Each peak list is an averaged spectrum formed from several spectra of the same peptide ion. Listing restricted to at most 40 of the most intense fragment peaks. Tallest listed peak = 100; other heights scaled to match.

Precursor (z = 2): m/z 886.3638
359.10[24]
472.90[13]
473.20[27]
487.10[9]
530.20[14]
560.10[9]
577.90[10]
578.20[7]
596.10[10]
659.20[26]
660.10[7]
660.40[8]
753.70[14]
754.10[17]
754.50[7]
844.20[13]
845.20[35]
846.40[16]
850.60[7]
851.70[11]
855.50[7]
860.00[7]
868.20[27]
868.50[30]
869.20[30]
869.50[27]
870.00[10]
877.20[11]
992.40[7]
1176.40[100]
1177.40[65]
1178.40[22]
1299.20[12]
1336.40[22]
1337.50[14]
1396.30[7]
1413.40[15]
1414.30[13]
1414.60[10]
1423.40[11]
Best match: C[Carbamidomethyl]STSC[Carbamidomethyl]PSFWWNPDK
ID confidence: 99%
Modified residues: carbamidomethylation on C1 and carbamidomethylation on C5
Chemical formula: C78H106N20O24S2
Source protein: Succinate dehydrogenase iron-sulfur subunit (sdhB, P07014)
Position in protein: 155-168
Organism: Escherichia coli
Residues whose order the peaks leave open: C1-T3, P6-S7, P12-K14
Peak annotations:
ion	m/z
y3	359.10
y4	473.20
b5-H2O	577.90
b5	596.10
y5	659.20
y5 M+1	660.10
y12-H2O²⁺	753.70
y6	845.20
p-H2O²⁺	877.20
y7	992.40
y9	1176.40
y9 M+1	1177.40
b10	1299.20
y10	1336.40
y10 M+1	1337.50
b11-NH3	1396.30
b11	1413.40
b11 M+1	1414.30
y11	1423.40

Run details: Material from Escherichia coli was analysed. Fragmentation = CID. Expect fragment mass errors of up to 0.5 m/z.